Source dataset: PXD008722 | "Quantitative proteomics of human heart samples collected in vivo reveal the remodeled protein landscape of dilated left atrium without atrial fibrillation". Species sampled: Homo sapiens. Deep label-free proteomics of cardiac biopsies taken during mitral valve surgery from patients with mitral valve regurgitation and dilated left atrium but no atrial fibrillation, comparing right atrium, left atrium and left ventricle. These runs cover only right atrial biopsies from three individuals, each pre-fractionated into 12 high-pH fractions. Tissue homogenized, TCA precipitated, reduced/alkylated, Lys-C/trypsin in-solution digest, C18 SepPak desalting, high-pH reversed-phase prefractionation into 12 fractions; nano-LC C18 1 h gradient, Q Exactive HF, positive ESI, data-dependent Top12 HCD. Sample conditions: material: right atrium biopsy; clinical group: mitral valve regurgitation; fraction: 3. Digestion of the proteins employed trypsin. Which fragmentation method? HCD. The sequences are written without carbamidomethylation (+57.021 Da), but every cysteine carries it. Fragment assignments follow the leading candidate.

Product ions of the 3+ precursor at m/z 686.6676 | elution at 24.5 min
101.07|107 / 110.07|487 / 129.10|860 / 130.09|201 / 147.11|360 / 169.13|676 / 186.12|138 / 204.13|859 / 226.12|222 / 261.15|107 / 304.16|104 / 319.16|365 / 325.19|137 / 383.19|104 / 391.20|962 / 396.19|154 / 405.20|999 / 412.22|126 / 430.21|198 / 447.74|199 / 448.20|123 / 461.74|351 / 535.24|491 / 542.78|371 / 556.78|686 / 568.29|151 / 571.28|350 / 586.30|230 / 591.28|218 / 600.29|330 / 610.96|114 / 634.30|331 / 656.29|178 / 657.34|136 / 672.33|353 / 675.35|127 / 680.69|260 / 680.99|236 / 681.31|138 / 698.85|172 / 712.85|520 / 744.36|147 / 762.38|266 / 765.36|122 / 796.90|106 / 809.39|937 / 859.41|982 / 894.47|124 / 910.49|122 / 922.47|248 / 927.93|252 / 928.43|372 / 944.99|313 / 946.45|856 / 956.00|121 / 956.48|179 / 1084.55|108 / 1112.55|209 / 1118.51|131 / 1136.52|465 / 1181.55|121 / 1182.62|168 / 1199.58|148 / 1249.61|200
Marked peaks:
* 147.11 = y_1
* 204.13 = y_2
* 319.16 = y_3
* 448.20 = y_4
* 535.24 = y_5
* 634.30 = y_6
* 859.41 = y_8
* 430.21 = y_8(2+)
* 946.45 = y_9
* 1136.52 = y_10
* 1249.61 = y_11
* 744.36 = y_13(2+)
* 571.28 = b_5
* 672.33 = b_6
* 809.39 = b_7
* 405.20 = b_7(2+)
* 922.47 = b_8
* 461.74 = b_8(2+)
* 1112.55 = b_9
* 556.78 = b_9(2+)
* 1199.58 = b_10
* 600.29 = b_10(2+)
* 712.85 = b_12(2+)
* 762.38 = b_13(2+)
* 927.93 = b_16(2+)
* 129.10 = y_1-H2O
* 130.09 = y_1-NH3
* 186.12 = y_2-H2O
* 928.43 = y_9-H2O
* 1118.51 = y_10-H2O
* 396.19 = b_7-H2O(2+)
* 591.28 = b_10-H2O(2+)
* 796.90 = b_14-H2O(2+)
* 894.47 = a_8
* 1084.55 = a_9
* 680.99 = parent-NH3(3+)
* 226.12 = int PQ
* 304.16 = int LW(kyn)
* 325.19 = int PQV
* 412.22 = int SPQV
* 656.29 = int PQVSED
* 101.07 = Imm-Q
* 110.07 = Imm-H
Rank 1: IDRGETHLW(kyn)SPQVSEDGK
ID confidence: 0.90
Modifications: oxidation to kynurenine on W9; Calculated mass: 2056.9814 Da; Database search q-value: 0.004; Source protein: PDZ and LIM domain protein 3 (PDLIM3, Q53GG5); Position in protein: 80-97; Organism: Homo sapiens; Observed mass: 2056.981 Da; Order not fixed by the main ion series: I1-E5, P11-Q12